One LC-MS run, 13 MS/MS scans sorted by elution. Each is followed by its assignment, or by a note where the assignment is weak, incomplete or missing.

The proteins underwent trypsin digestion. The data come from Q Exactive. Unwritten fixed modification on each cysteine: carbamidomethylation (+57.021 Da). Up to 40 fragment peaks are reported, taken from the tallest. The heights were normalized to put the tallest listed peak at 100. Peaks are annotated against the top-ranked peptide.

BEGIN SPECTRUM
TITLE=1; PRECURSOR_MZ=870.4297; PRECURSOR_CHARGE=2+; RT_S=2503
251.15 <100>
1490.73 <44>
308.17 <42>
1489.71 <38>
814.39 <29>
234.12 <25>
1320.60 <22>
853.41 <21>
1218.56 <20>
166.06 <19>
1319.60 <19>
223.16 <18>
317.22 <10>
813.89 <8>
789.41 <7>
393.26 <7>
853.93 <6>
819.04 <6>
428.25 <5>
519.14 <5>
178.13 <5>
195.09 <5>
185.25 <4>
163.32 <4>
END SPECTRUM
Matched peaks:
  317.22 y3
  789.41 y7
  1218.56 y11
  1319.60 y12
  1489.71 y14
  813.89 y15^2
  251.15 b2
  308.17 b3
  428.25 y4-NH3
  223.16 a2
  195.09 int. HG
  1320.60 y12 13C
Sequences that fit:
- LHGLTGENEDQTQGIK (confidence 0.90)
Modified residues: none
Backbone bonds with an ion: 7 of 15
Observed mass: 1738.845 Da
Order not fixed by the main ion series: G6-E9, D10-Q13, G14-K16

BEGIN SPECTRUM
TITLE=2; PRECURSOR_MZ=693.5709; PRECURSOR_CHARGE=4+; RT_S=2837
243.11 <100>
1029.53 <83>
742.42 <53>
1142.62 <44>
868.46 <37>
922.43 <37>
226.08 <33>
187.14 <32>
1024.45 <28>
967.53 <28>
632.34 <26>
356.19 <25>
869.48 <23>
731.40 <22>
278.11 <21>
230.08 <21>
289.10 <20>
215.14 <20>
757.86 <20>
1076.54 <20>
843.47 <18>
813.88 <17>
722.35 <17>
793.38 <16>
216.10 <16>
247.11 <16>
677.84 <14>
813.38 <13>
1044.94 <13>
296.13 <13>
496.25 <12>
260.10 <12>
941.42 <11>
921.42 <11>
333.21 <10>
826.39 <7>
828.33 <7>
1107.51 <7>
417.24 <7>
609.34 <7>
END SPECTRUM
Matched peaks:
  333.21 y3
  632.34 y6
  731.40 y7
  868.46 y8
  967.53 y9
  677.84 y13^2
  757.86 y14^2
  215.14 b2
  609.34 b6
  826.39 b8
  941.42 b9
  813.38 y15-NH3^2
  1044.94 y19-NH3^2
  1024.45 b10-H2O
  187.14 a2
  289.10 int. CGA
  296.13 int. GTH
  813.88 y15-NH3^2 13C
Sequences that fit:
- LTGTHVGCDTSQCGACVVHVNGQSVK (confidence 0.90)
Modified residues: only the fixed ones
Backbone bonds with an ion: 11 of 25
Observed mass: 2770.254 Da
Order not fixed by the main ion series: L1-T2, G3-V6, G7-C8, T10-Q12, G14-V17, N21-Q23, S24-K26

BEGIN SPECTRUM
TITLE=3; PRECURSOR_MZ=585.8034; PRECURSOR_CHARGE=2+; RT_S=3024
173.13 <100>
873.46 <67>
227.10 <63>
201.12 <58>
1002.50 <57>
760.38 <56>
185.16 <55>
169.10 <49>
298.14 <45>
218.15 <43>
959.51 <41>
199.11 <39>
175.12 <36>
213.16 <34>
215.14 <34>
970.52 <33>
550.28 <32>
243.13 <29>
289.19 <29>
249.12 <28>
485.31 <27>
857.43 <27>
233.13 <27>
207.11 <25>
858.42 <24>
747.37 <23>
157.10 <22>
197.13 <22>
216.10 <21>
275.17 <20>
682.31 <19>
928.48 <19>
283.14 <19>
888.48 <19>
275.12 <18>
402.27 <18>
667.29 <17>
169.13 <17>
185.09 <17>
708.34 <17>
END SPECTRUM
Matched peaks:
  218.15 y2
  289.19 y3
  402.27 y4
  760.38 y7
  873.46 y8
  1002.50 y9
  550.28 y10^2
  169.10 b2
  298.14 b3
  201.12 y2-NH3
Sequences that fit:
- APEINDELAAK (confidence 0.99)
Modified residues: none
Backbone bonds with an ion: 7 of 10
Observed mass: 1169.592 Da
Order not fixed by the main ion series: N5-E7, A10-K11

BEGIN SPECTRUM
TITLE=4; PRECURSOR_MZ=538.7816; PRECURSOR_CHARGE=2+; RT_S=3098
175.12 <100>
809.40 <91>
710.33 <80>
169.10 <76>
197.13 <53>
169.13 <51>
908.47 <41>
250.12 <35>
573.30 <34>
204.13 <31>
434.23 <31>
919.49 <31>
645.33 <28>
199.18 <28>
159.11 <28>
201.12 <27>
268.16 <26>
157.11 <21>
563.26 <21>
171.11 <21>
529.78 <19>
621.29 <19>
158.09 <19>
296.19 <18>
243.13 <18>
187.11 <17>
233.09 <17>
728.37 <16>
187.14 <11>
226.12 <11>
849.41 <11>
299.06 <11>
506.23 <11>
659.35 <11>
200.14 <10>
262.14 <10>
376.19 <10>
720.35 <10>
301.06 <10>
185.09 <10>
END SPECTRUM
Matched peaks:
  204.13 y2
  434.23 y4
  563.26 y5
  710.33 y6
  809.40 y7
  908.47 y8
  169.10 b2
  268.16 b3
  187.11 y2-NH3
  529.78 prec-H2O^2
  296.19 int. PVV
  376.19 int. VFE
Sequences that fit:
- APVVFETEGK (confidence 0.90)
Modified residues: none
Backbone bonds with an ion: 6 of 9
Observed mass: 1075.549 Da
Order not fixed by the main ion series: A1-P2, T7-E8, G9-K10

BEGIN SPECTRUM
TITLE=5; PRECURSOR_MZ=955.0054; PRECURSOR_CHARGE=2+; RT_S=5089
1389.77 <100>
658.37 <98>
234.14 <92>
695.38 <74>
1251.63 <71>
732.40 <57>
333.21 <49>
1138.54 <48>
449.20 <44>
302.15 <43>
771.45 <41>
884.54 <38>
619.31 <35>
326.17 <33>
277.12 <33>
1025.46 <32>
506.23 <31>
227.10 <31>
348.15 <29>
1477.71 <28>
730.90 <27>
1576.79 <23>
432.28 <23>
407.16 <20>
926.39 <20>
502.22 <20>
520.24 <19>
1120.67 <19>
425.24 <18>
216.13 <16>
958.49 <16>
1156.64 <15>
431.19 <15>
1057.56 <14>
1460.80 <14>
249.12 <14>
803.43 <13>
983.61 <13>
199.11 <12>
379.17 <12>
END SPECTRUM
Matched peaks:
  234.14 y2
  333.21 y3
  432.28 y4
  658.37 y6
  771.45 y7
  884.54 y8
  983.61 y9
  1120.67 y10
  1389.77 y13
  695.38 y13^2
  1460.80 y14
  730.90 y14^2
  449.20 b4
  520.24 b5
  926.39 b9
  1025.46 b10
  1138.54 b11
  1251.63 b12
  1477.71 b14
  1576.79 b15
  216.13 y2-H2O
  302.15 b3-H2O
  431.19 b4-H2O
  502.22 b5-H2O
  199.11 int. PE-CO
  227.10 int. PE
  249.12 int. TF
  277.12 int. FE
  326.17 int. PEV
  348.15 int. FEA
  407.16 int. PGDH
  425.24 int. PEVV
  506.23 int. PGDHV
  619.31 int. PGDHVI
Sequences that fit:
- ATFEAPGDHVILPEVVSK (confidence 0.99)
Modified residues: none
Backbone bonds with an ion: 10 of 17
Observed mass: 1907.996 Da
Order not fixed by the main ion series: A1-E4, P6-D8, P13-E14, S17-K18

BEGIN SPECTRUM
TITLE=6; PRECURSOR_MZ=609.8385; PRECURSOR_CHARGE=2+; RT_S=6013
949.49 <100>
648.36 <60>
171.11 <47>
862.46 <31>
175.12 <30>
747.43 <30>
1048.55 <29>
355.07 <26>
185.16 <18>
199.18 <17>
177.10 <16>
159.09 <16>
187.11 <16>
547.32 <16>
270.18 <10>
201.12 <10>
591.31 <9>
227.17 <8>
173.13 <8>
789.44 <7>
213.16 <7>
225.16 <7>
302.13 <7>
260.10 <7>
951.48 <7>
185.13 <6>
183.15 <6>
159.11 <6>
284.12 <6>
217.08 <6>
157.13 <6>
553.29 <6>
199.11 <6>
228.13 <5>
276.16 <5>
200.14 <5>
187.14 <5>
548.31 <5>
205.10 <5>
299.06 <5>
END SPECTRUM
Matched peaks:
  175.12 y1
  276.16 y2
  547.32 y5
  648.36 y6
  747.43 y7
  862.46 y8
  949.49 y9
  1048.55 y10
  171.11 b2
  270.18 b3
  553.29 b6-H2O
  157.13 int. AL-CO
  159.11 int. VS-CO
  173.13 int. VT-CO
  185.13 int. AL
  185.16 int. IV-CO
  187.11 int. VS
  201.12 int. VT
  213.16 int. IV
  284.12 int. VSD-H2O
  302.13 int. VSD
Sequences that fit:
- GIVSDVTSALTR (confidence 0.99)
Modified residues: none
Backbone bonds with an ion: 8 of 11
Observed mass: 1217.662 Da
Order not fixed by the main ion series: G1-I2, S8-L10

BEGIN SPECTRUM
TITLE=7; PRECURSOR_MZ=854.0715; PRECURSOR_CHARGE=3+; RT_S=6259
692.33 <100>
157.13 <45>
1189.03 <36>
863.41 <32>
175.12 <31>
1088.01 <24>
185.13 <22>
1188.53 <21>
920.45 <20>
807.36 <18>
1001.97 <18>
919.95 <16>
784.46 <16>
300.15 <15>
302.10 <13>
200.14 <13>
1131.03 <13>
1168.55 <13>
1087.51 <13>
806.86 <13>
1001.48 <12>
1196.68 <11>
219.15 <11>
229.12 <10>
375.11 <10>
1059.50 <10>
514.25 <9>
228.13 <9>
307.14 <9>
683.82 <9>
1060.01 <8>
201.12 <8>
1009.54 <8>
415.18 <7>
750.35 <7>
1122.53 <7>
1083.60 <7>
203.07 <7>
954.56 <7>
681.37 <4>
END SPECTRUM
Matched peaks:
  175.12 y1
  692.33 y12^2
  806.86 y14^2
  863.41 y15^2
  919.95 y16^2
  1001.48 y17^2
  1087.51 y19^2
  1131.03 y20^2
  1188.53 y21^2
  185.13 b2
  300.15 b3
  683.82 y12-NH3^2
  157.13 a2
  200.14 int. LN-CO
  201.12 int. LD-CO
  203.07 int. DS
  228.13 int. LN
  229.12 int. LD
  375.11 int. DSGD
  807.36 y14^2 13C
  920.45 y16^2 13C
  1088.01 y19^2 13C
  1189.03 y21^2 13C
Sequences that fit:
- ALDSGDYLLNDPFGDRFTTTADR (confidence 0.90)
Modified residues: none
Backbone bonds with an ion: 9 of 22
Observed mass: 2559.193 Da
Order not fixed by the main ion series: A1-L2, G5-D6, N10-D11, P12-D22

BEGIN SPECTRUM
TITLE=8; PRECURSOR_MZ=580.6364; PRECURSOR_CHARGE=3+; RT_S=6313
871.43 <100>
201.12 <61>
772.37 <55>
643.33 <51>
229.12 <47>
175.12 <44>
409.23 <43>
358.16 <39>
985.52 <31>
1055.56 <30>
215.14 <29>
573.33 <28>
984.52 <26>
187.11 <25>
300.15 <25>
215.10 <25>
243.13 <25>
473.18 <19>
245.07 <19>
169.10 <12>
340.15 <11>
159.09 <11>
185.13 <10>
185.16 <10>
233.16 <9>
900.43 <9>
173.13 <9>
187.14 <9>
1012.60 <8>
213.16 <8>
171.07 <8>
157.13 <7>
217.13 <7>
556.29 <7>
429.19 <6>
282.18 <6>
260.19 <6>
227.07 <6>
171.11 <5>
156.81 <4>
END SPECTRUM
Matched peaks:
  175.12 y1
  409.23 y3
  556.29 y4
  643.33 y5
  772.37 y6
  871.43 y7
  984.52 y8
  1055.56 y9
  215.10 b2
  187.11 a2
  157.13 int. IA-CO
  185.13 int. IA
  185.16 int. IV-CO
  201.12 int. DL-CO
  213.16 int. IV
  215.14 int. LE-CO
  227.07 int. ED-H2O
  229.12 int. DL
  243.13 int. LE
  245.07 int. ED
  300.15 int. DIA
  340.15 int. DLE-H2O
  358.16 int. DLE
  429.19 int. EDIA
  473.18 int. DLED
  985.52 y8 13C
Sequences that fit:
- VDLEDIAIVESFPHR (confidence 0.99)
Modified residues: none
Backbone bonds with an ion: 9 of 14
Observed mass: 1738.887 Da
Order not fixed by the main ion series: V1-D2, L3-I6, P13-H14

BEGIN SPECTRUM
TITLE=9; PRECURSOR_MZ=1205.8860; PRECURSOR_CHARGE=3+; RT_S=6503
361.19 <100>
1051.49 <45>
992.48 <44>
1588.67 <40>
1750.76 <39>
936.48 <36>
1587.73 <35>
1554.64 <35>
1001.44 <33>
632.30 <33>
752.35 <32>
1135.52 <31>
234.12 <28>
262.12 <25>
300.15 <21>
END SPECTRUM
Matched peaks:
  752.35 y6
  936.48 y8
  1051.49 y9
  1750.76 y15
  262.12 b2
  361.19 b3
  992.48 b8
  1135.52 b21-H2O^2
  234.12 a2
  300.15 int. GLE
Sequences that fit:
- NFVKPDQYPFTSAAGLEYDSGNYDALM(+15.99)DTLEK (confidence 0.60)
Observed mass: 3614.636 Da

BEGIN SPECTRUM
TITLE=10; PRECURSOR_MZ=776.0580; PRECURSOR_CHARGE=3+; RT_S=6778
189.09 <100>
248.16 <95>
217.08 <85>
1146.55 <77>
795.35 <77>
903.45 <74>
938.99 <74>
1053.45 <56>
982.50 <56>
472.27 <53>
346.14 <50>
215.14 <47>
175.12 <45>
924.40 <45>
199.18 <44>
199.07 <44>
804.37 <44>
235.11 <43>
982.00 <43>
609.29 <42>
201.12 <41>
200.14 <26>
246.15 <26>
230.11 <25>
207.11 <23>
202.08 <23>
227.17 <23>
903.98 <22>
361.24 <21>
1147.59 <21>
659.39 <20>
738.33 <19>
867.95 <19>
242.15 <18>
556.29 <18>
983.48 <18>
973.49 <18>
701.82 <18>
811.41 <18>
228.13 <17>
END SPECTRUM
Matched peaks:
  248.16 y2
  361.24 y3
  659.39 y6
  982.00 y19^2
  217.08 b2
  983.48 b19^2
  973.49 y19-NH3^2
  199.07 b2-H2O
  346.14 b3-H2O
  189.09 a2
  230.11 int. SAA
  982.50 y19^2 13C
Sequences that fit:
- DTFSAAIQSMKDDGSLNALITK (confidence 0.60)
Observed mass: 2325.152 Da

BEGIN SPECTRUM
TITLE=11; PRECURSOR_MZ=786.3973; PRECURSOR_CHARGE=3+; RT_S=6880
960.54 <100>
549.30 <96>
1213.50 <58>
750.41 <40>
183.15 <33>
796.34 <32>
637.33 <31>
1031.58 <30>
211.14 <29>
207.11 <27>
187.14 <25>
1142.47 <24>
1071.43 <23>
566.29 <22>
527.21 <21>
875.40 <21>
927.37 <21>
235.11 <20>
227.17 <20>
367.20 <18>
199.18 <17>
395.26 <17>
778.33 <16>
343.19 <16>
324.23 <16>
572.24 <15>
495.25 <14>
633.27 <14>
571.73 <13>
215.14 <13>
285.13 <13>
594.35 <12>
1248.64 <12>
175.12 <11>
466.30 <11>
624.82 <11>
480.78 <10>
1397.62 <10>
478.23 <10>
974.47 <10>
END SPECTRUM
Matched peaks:
  367.20 y3
  495.25 y4
  566.29 y5
  637.33 y6
  750.41 y7
  960.54 y9
  480.78 y9^2
  1031.58 y10
  285.13 b2
  633.27 b5
  796.34 b6
  927.37 b7
  1071.43 b9
  1142.47 b10
  571.73 b10^2
  1213.50 b11
  1397.62 b13
  478.23 y4-NH3
  778.33 b6-H2O
  527.21 b9-H2O^2
  183.15 int. PI-CO
  199.18 int. IL-CO
  211.14 int. PI
  227.17 int. IL
  324.23 int. PIL
  395.26 int. LAPI
  466.30 int. PILAA
  594.35 int. PILAAQ
  572.24 b10^2 13C
Sequences that fit:
- HFFNSYMSGAALAPILAAQYGK (confidence 0.99)
Modified residues: none
Backbone bonds with an ion: 14 of 21
Observed mass: 2356.170 Da
Order not fixed by the main ion series: H1-F2, F3-S5, S8-G9, P14-I15, Y20-K22

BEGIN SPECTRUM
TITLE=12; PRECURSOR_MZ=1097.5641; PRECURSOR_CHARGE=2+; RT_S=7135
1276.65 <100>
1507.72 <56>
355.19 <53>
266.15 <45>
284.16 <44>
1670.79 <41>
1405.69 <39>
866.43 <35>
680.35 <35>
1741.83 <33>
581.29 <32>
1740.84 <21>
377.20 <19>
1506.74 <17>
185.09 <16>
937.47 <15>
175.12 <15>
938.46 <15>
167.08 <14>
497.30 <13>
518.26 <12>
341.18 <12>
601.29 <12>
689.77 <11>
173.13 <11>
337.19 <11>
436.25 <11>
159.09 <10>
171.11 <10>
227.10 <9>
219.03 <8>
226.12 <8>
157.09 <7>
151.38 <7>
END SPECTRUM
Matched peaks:
  377.20 y3
  581.29 y5
  680.35 y6
  866.43 y7
  937.47 y8
  1276.65 y11
  1405.69 y12
  1506.74 y13
  1740.84 y15
  171.11 b2
  355.19 b4
  337.19 b4-H2O
  436.25 b5-H2O
  157.09 int. VG
  167.08 int. PS-H2O
  185.09 int. PS
  227.10 int. EP
  266.15 int. PSV-H2O
  284.16 int. PSV
  159.09 immonium W
  1741.83 y15 13C
Sequences that fit:
- GIPSVAYTEPEIAWVGFTEK (confidence 0.90)
Modified residues: none
Backbone bonds with an ion: 11 of 19
Observed mass: 2193.114 Da
Order not fixed by the main ion series: G1-I2, P3-S4, A6-Y7, P10-I12, G16-F17, T18-K20

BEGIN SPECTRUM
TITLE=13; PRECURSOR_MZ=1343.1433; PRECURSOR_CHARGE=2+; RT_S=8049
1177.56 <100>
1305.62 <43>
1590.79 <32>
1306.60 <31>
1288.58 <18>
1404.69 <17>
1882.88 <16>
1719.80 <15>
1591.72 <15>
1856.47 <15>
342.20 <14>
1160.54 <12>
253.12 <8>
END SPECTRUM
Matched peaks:
  1177.56 y11
  1305.62 y12
  1404.69 y13
  1590.79 y14
  1719.80 y15
  1882.88 y16
  342.20 b3
  1160.54 y11-NH3
  1288.58 y12-NH3
Sequences that fit:
- DIIFENAYEWVQPGASSFGVNWR (confidence 0.90)
Modified residues: none
Backbone bonds with an ion: 7 of 22
Observed mass: 2684.272 Da
Order not fixed by the main ion series: D1-I3, F4-A7, P13-R23